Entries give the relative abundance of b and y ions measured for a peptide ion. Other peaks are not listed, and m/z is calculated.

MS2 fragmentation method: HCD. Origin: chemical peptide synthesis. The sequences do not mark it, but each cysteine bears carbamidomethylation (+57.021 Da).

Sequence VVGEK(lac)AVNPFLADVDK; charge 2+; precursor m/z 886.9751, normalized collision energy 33
147.113/30 [y1] 199.144/50 [b2] 256.166/26 [b3] 262.140/36 [y2] 361.208/23 [y3] 385.208/10 [b4] 476.235/39 [y4] 547.272/60 [y5]
557.301/28 [b10²⁺] 585.324/9 [b5] 656.361/18 [b6] 660.356/31 [y6] 807.425/16 [y7] 869.473/6 [b8] 904.477/100 [y8] 1018.520/52 [y9]
1117.589/36 [y10] 1188.626/32 [y11] 1226.678/7 [b11] 1388.742/10 [y12] 1574.806/5 [y14]

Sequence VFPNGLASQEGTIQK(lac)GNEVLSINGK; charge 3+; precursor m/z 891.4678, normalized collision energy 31
147.113/75 [y1] 204.134/8 [y2] 216.134/47 [y4²⁺] 247.144/52 [b2] 318.177/81 [y3] 344.197/8 [b3] 431.261/63 [y4] 518.293/100 [y5]
631.377/49 [y6] 730.446/18 [y7] 736.409/23 [y13²⁺] 850.436/21 [b16²⁺] 859.488/5 [y8] 973.531/36 [y9] 987.511/6 [y18²⁺] 1030.553/75 [y10]
1121.571/52 [b21²⁺] 1213.630/45 [y23²⁺] 1230.669/57 [y11] 1263.645/6 [b24²⁺] 1287.164/15 [y24²⁺] 1358.727/47 [y12]

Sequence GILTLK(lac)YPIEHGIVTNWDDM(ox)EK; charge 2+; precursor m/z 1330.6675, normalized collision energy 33
147.113/16 [y1] 171.113/43 [b2] 276.155/13 [y2] 284.197/59 [b3] 385.245/100 [b4] 423.191/47 [y3] 498.329/24 [b5] 538.218/31 [y4]
653.245/32 [y5] 698.445/20 [b6] 839.324/13 [y6] 861.508/18 [b7] 900.417/23 [y15²⁺] 953.367/14 [y7] 981.949/12 [y16²⁺] 1054.415/40 [y8]
1153.483/32 [y9] 1323.589/40 [y11] 1337.746/18 [b11] 1460.647/18 [y12] 1507.852/12 [b13] 1589.690/8 [y13] 1799.827/53 [y15] 1962.890/15 [y16]

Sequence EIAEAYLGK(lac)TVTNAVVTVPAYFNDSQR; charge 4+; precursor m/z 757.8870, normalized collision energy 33
175.119/13 [y1] 243.134/10 [b2] 303.178/1 [y2] 314.171/4 [b3] 390.210/9 [y3] 443.214/3 [b4] 465.209/1 [y7²⁺] 505.237/5 [y4]
514.251/7 [b5] 549.254/27 [y9²⁺] 619.279/11 [y5] 649.312/2 [y11²⁺] 677.314/8 [b6] 766.348/19 [y6] 790.398/7 [b7] 847.420/3 [b8]
929.411/20 [y7] 1000.448/12 [y8] 1047.536/3 [b9] 1091.561/4 [y19²⁺] 1097.501/100 [y9] 1196.569/5 [y10] 1297.617/9 [y11] 1396.686/5 [y12]

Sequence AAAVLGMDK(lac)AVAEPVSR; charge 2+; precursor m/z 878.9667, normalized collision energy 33
143.081/26 [b2] 175.119/59 [y1] 214.119/100 [b3] 262.151/10 [y2] 313.187/37 [b4] 458.272/79 [y4] 587.315/31 [y5] 658.352/49 [y6]
757.420/34 [y7] 828.457/35 [y8] 1028.573/20 [y9] 1143.600/25 [y10] 1331.662/43 [y12] 1444.746/17 [y13]

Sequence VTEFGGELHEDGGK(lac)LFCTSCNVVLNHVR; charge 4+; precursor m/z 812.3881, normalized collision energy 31
175.119/100 [y1] 201.123/40 [b2] 274.187/8 [y2] 330.166/19 [b3] 369.224/8 [y6²⁺] 477.234/13 [b4] 510.235/8 [b14³⁺] 525.289/19 [y4]
555.795/2 [y9²⁺] 636.281/93 [b12²⁺] 638.373/27 [y5] 640.326/13 [y15³⁺] 737.442/35 [y6] 759.697/10 [y19³⁺] 805.383/6 [y20³⁺] 836.510/18 [y7]
924.106/1 [y24³⁺] 950.553/4 [y8] 970.463/10 [b9] 1206.018/7 [b21²⁺] 1271.554/22 [b12] 1328.575/3 [b13]

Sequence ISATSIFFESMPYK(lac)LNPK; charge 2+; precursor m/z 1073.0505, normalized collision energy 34
147.113/12 [y1] 201.123/28 [b2] 244.166/40 [y2] 272.160/7 [b3] 358.208/43 [y3] 373.208/11 [b4] 460.240/12 [b5] 471.293/23 [y4]
573.324/6 [b6] 671.409/22 [y5] 720.393/2 [b7] 834.472/4 [y6] 931.525/100 [y7] 1062.565/24 [y8] 1149.597/37 [y9] 1278.640/30 [y10]
1425.708/37 [y11] 1572.777/34 [y12] 1685.861/5 [y13] 1772.893/4 [y14]

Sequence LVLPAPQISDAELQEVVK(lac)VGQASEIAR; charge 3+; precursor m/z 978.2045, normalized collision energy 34
175.119/14 [y1] 213.160/27 [b2] 246.156/9 [y2] 326.244/10 [b3] 359.240/9 [y3] 423.297/2 [b4] 488.283/6 [y4] 494.334/6 [b5]
565.812/1 [y10²⁺] 575.315/14 [y5] 646.352/14 [y6] 719.445/4 [b7] 774.410/15 [y7] 831.432/100 [y8] 832.529/8 [b8] 919.561/2 [b9]
930.500/53 [y9] 1034.588/2 [b10] 1105.625/3 [b11] 1130.616/40 [y10] 1229.685/32 [y11] 1234.668/18 [b12] 1328.753/8 [y12] 1347.752/6 [b13]
1457.796/6 [y13] 1585.854/2 [y14] 1604.853/2 [b15] 1703.921/1 [b16] 1802.990/1 [b17]

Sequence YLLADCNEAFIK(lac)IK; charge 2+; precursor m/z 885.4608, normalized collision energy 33
147.113/27 [y1] 260.197/22 [y2] 277.155/100 [b2] 390.239/15 [b3] 460.313/42 [y3] 461.276/9 [b4] 573.397/19 [y4] 720.465/19 [y5]
791.503/19 [y6] 920.545/11 [y7] 1034.588/15 [y8]

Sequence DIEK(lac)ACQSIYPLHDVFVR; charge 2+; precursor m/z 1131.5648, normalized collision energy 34
175.119/40 [y1] 229.118/24 [b2] 274.187/8 [y2] 358.161/13 [b3] 421.256/16 [y3] 520.324/51 [y4] 558.277/38 [b4] 629.314/31 [b5]
635.351/31 [y5] 772.410/24 [y6] 885.494/9 [y7] 982.547/100 [y8] 1145.610/65 [y9] 1258.694/18 [y10] 1345.726/34 [y11]

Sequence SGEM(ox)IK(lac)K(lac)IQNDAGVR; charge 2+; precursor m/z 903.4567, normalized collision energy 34
145.061/7 [b2] 175.119/42 [y1] 274.103/31 [b3] 331.209/13 [y3] 402.246/47 [y4] 421.139/55 [b4] 534.223/13 [b5] 631.316/21 [y6]
734.339/12 [b6] 759.374/65 [y7] 872.458/79 [y8] 934.455/10 [b7] 1072.575/100 [y9] 1272.691/71 [y10] 1385.775/22 [y11]